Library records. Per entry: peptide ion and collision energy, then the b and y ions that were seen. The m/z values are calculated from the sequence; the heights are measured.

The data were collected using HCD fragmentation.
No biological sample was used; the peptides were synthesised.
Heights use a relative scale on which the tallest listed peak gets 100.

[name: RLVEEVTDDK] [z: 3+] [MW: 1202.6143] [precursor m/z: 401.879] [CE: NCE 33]
peak 147.113 98 "y1"
peak 189.087 7 "y3(2+)"
peak 262.140 100 "y2"
peak 270.192 38 "b2"
peak 369.261 71 "b3"
peak 377.167 32 "y3"
peak 478.214 73 "y4"
peak 498.303 70 "b4"
peak 577.283 19 "y5"
peak 627.346 100 "b5"

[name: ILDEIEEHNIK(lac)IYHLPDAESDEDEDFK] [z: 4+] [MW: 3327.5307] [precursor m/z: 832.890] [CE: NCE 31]
peak 147.113 90 "y1"
peak 227.175 94 "b2"
peak 294.181 100 "y2"
peak 342.202 32 "b3"
peak 409.208 19 "y3"
peak 449.177 3 "y7(2+)"
peak 471.245 20 "b4"
peak 490.240 1 "b8(2+)"
peak 492.693 5 "y8(2+)"
peak 507.272 2 "b12(3+)"
peak 538.251 15 "y4"
peak 547.262 9 "b9(2+)"
peak 584.329 5 "b5"
peak 607.312 2 "b14(3+)"
peak 698.773 27 "y12(2+)"
peak 703.862 5 "b11(2+)"
peak 708.320 4 "y17(3+)"
peak 713.372 18 "b6"
peak 782.320 11 "y6"
peak 782.393 3 "b19(3+)"
peak 897.347 21 "y7"
peak 905.376 8 "y15(2+)"
peak 953.438 2 "y23(3+)"
peak 979.473 2 "b8"
peak 984.379 20 "y8"
peak 996.452 29 "y24(3+)"
peak 1012.460 2 "b25(3+)"
peak 1034.795 15 "y25(3+)"
peak 1061.482 6 "b26(3+)"
peak 1061.976 2 "y17(2+)"
peak 1072.490 21 "y26(3+)"
peak 1073.047 4 "b17(2+)"
peak 1093.516 8 "b9"
peak 1108.565 8 "b18(2+)"
peak 1173.087 4 "b19(2+)"
peak 1184.459 5 "y10"

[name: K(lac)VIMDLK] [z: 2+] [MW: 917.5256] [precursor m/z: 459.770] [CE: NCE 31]
peak 147.113 72 "y1"
peak 260.197 97 "y2"
peak 300.192 49 "b2"
peak 375.224 43 "y3"
peak 413.276 27 "b3"
peak 506.264 32 "y4"
peak 544.316 37 "b4"
peak 619.348 100 "y5"
peak 659.343 10 "b5"
peak 718.417 28 "y6"

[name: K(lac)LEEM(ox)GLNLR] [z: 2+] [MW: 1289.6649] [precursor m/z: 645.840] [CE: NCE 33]
peak 175.119 72 "y1"
peak 288.203 100 "y2"
peak 402.246 2 "y3"
peak 443.250 10 "b3"
peak 515.330 2 "y4"
peak 572.293 5 "b4"
peak 719.328 4 "b5"
peak 1090.556 3 "y9"

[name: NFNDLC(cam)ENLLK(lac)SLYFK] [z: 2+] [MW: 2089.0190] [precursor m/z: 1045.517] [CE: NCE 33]
peak 147.113 91 "y1"
peak 262.119 92 "b2"
peak 294.181 100 "y2"
peak 457.245 84 "y3"
peak 491.188 48 "b4"
peak 570.329 56 "y4"
peak 657.361 91 "y5"
peak 857.477 91 "y6"
peak 970.561 48 "y7"
peak 1197.688 39 "y9"

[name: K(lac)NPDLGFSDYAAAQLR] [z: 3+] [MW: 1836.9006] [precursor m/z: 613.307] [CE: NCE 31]
peak 175.119 100 "y1"
peak 279.672 2 "y5(2+)"
peak 288.203 12 "y2"
peak 315.166 34 "b2"
peak 320.669 5 "b5(2+)"
peak 349.179 6 "b6(2+)"
peak 412.219 5 "b3"
peak 416.262 4 "y3"
peak 422.714 1 "b7(2+)"
peak 454.235 73 "y8(2+)"
peak 466.230 5 "b8(2+)"
peak 487.299 44 "y4"
peak 497.751 4 "y9(2+)"
peak 527.246 5 "b4"
peak 558.336 76 "y5"
peak 605.275 14 "b10(2+)"
peak 629.373 56 "y6"
peak 640.330 7 "b5"
peak 697.352 25 "b6"
peak 792.436 11 "y7"
peak 819.400 7 "y15(2+)"
peak 832.402 5 "b15(2+)"
peak 844.420 13 "b7"
peak 907.463 14 "y8"
peak 994.495 10 "y9"
peak 1046.479 15 "b9"

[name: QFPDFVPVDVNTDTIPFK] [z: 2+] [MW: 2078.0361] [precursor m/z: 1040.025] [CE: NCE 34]
peak 147.113 31 "y1"
peak 276.134 23 "b2"
peak 294.181 16 "y2"
peak 391.234 93 "y3"
peak 488.214 6 "b4"
peak 605.366 9 "y5"
peak 935.483 7 "y8"
peak 1034.552 15 "y9"
peak 1149.579 13 "y10"
peak 1248.647 7 "y11"
peak 1345.700 100 "y12"
peak 1591.837 8 "y14"
peak 1803.916 9 "y16"

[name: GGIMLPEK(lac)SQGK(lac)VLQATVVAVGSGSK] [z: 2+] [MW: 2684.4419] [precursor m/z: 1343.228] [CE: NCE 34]
peak 147.113 13 "y1"
peak 228.134 100 "b3"
peak 234.145 4 "y2"
peak 291.166 16 "y3"
peak 359.175 45 "b4"
peak 378.198 20 "y4"
peak 435.220 89 "y5"
peak 472.259 9 "b5"
peak 534.288 50 "y6"
peak 569.312 5 "b6"
peak 605.325 69 "y7"
peak 704.394 37 "y8"
peak 803.462 17 "y9"
peak 904.510 22 "y10"
peak 975.547 31 "y11"
peak 1103.605 18 "y12"
peak 1216.690 30 "y13"
peak 1315.758 17 "y14"
peak 1572.896 14 "y16"
peak 1787.986 8 "y18"

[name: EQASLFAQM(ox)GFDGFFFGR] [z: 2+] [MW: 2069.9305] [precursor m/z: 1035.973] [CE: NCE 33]
peak 175.119 46 "y1"
peak 232.140 29 "y2"
peak 258.108 38 "b2"
peak 329.146 18 "b3"
peak 379.209 21 "y3"
peak 526.277 27 "y4"
peak 730.367 100 "y6"
peak 845.394 18 "y7"
peak 1049.484 52 "y9"
peak 1196.519 33 "y10"

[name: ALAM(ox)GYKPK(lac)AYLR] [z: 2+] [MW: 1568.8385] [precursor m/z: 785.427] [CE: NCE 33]
peak 175.119 18 "y1"
peak 185.128 22 "b2"
peak 256.166 21 "b3"
peak 288.203 4 "y2"
peak 403.201 3 "b4"
peak 410.240 3 "y6(2+)"
peak 451.266 4 "y3"
peak 460.222 3 "b5"
peak 474.287 4 "y7(2+)"
peak 522.303 5 "y4"
peak 555.819 2 "y8(2+)"
peak 560.297 1 "b10(2+)"
peak 584.330 6 "y9(2+)"
peak 623.286 2 "b6"
peak 657.847 10 "y10(2+)"
peak 693.366 11 "y11(2+)"
peak 722.420 2 "y5"
peak 749.908 3 "y12(2+)"
peak 819.472 100 "y6"
peak 947.567 27 "y7"
peak 1110.631 11 "y8"
peak 1167.652 39 "y9"
peak 1314.688 3 "y10"
peak 1385.725 3 "y11"

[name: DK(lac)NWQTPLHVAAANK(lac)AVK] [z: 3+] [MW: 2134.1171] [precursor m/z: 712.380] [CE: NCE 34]
peak 147.113 37 "y1"
peak 159.113 9 "y3(2+)"
peak 246.181 17 "y2"
peak 316.150 97 "b2"
peak 317.218 18 "y3"
peak 430.193 53 "b3"
peak 540.812 37 "y10(2+)"
peak 616.273 14 "b4"
peak 645.880 19 "y12(2+)"
peak 696.404 30 "y13(2+)"
peak 702.414 20 "y6"
peak 760.433 15 "y14(2+)"
peak 773.452 31 "y7"
peak 844.489 100 "y8"
peak 853.473 15 "y15(2+)"
peak 910.494 46 "y16(2+)"
peak 943.557 55 "y9"
peak 1193.700 11 "y11"
peak 1290.753 46 "y12"